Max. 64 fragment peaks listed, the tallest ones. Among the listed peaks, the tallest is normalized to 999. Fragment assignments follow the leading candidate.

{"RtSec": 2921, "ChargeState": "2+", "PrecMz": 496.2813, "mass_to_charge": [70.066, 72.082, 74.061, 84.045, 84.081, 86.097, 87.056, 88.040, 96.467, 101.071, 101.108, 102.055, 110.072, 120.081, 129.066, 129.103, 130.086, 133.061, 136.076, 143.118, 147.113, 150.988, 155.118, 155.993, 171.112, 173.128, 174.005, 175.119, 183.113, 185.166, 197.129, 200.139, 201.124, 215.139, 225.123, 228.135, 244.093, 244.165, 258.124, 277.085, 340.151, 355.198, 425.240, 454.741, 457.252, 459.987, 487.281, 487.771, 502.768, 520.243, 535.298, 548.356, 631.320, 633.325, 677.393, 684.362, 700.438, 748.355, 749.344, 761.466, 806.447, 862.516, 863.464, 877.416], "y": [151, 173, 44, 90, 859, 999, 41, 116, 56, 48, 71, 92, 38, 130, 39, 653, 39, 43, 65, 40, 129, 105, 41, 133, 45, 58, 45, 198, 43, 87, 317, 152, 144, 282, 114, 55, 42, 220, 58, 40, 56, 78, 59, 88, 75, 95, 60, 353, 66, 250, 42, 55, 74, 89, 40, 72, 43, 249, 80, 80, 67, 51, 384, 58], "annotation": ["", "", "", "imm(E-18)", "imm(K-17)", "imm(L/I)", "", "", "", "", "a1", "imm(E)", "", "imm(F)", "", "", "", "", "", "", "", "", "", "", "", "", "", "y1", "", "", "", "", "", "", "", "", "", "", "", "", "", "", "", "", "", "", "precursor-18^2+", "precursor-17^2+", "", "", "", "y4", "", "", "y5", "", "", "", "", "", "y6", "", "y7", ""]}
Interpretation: KGEEFILR
Confidence: very high, 99%
Modified residues: none | Formula: C45H74N12O13 | Theoretical neutral mass: 990.5498 Da | Mass error: -1.8 ppm | Backbone bonds with an ion: 5 of 7 | Source protein: Peptidase (WBGene00103729, A0A8R1UBG3) | Position in protein: 1400-1407 | Residues whose order the peaks leave open: F5-L7

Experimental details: The study's record names Caenorhabditis briggsae and Pristionchus pacificus. The sample: material: whole animals (gravid adults); genotype: wild type; treatment: IgG control (rabbit IgG); time: adult; extract: immunoprecipitation. For digestion, trypsin was used. Instrument: Q Exactive Plus, HCD.